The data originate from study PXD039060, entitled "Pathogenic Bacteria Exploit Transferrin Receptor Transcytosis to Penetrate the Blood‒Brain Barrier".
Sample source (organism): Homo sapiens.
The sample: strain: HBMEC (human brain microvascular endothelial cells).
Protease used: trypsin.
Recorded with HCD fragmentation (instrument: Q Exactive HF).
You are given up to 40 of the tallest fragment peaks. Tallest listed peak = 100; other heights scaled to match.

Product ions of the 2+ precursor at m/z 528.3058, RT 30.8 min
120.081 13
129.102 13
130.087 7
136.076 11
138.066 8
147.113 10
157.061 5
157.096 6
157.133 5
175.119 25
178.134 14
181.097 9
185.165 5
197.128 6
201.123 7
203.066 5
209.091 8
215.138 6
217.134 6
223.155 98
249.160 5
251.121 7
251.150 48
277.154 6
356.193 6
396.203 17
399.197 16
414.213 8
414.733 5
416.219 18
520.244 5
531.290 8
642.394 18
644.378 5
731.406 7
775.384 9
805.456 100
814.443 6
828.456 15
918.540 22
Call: HIYLLPSGR
How sure: 99%
Next best: -
PTMs: none
Monoisotopic mass: 1054.5924 Da
Mass error: +4.4 ppm
Explained intensity: 63%
Organism: Homo sapiens
Observed mass: 1054.597 Da
Order taken from the database: L4-G8
Fragment matches: 136.076 is Y immonium, 175.119 is y1, 223.155 is a2, 249.160 is internal-IY-28, 251.150 is b2, 277.154 is internal-IY, 396.203 is b3-18, 399.197 is y4-17, 414.213 is b3, 642.394 is y6, 805.456 is y7, 918.540 is y8